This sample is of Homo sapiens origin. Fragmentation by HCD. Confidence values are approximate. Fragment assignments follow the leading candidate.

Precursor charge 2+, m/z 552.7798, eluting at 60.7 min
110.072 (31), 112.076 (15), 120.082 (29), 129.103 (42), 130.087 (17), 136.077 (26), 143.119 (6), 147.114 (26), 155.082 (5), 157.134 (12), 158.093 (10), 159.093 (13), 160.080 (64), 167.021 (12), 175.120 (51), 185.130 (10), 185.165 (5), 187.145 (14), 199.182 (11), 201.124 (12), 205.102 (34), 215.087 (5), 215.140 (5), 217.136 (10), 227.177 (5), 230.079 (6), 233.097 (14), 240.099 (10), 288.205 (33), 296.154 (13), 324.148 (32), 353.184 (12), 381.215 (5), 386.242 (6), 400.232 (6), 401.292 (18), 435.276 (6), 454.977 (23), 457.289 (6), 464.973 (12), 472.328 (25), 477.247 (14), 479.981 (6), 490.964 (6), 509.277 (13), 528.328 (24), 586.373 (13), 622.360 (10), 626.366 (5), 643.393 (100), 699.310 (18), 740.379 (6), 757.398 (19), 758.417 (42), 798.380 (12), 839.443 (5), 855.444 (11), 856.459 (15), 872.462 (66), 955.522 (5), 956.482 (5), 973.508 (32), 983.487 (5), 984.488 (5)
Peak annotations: 157.134 (internal AI-28), 158.093 (y1-17), 175.120 (y1), 185.130 (internal AI), 199.182 (internal IL-28), 205.102 (a2), 215.087 (b2-18), 227.177 (internal IL), 230.079 (internal ND), 233.097 (b2), 288.205 (y2), 401.292 (y3), 472.328 (y4), 586.373 (y5), 626.366 (y6-17), 643.393 (y6), 758.417 (y7), 855.444 (y8-17), 872.462 (y8), 956.482 (y9-17), 973.508 (y9)
What it could be:
* MTNDGNAILR: confident, 99%
Elemental formula: C44H77N15O16S; Matched intensity: 45%; Source protein: T-complex protein 1 subunit gamma (CCT3, P49368); Position in protein: 59-68; Measured neutral mass: 1103.545 Da